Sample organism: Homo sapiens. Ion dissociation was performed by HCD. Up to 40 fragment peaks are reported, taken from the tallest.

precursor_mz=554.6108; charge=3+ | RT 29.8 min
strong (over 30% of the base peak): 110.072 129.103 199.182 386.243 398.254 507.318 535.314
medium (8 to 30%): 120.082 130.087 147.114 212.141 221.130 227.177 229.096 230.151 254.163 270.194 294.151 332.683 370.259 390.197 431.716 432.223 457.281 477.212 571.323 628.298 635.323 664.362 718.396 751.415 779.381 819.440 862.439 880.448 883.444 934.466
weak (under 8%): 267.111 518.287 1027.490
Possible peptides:
- RLQHEDTFNNLM[Oxidation]K: 99%
Mods: oxidation on M12
Calculated monoisotopic mass: 1660.7991 Da
Intensity explained: 79%
Organism: Homo sapiens
Observed mass: 1660.811 Da
Fragment assignments: 110.072 = H immonium, 120.082 = F immonium, 129.103 = y1-H2O, 130.087 = y1-NH3, 147.114 = y1, 229.096 = internal NN, 230.151 = y2-CH4SO, 267.111 = internal HE, 270.194 = b2, 294.151 = y2, 332.683 = b5++, 370.259 = a3, 390.197 = b6++, 398.254 = b3, 431.716 = b7-H2O++, 457.281 = y4-CH4SO, 477.212 = internal TFNN, 507.318 = a4, 518.287 = b4-NH3, 535.314 = b4, 571.323 = y5-CH4SO, 628.298 = b10++, 635.323 = y5, 664.362 = b5, 718.396 = y6-CH4SO, 779.381 = b6, 819.440 = y7-CH4SO, 883.444 = y7, 934.466 = y8-CH4SO